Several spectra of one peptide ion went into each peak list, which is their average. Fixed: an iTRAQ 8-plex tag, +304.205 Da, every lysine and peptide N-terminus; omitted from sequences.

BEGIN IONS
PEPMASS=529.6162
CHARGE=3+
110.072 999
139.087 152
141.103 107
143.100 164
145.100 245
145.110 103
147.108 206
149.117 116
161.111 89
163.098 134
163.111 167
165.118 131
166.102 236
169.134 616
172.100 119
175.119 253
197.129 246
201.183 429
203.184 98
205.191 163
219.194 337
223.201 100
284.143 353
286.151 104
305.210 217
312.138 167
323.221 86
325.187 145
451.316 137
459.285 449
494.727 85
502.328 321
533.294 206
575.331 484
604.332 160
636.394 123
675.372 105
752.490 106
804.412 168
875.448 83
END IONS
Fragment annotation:
175.119	y1+
575.331	y5+
533.294	b3+
604.332	b4+
675.372	b5+
804.412	b6+
875.448	b7+
110.072	H immonium
305.210	cleaved tag
Possible sequences:
1. GGNAAEAHPVGFR | 99%
PTMs: only the fixed ones | Chemical formula: C62[13C]7H107N22[15N]O20 | Share of listed intensity explained: 31% | Order not shown by the fragments: G1-N3, P9-F12

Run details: Derived from Escherichia coli. How were the ions fragmented? By HCD.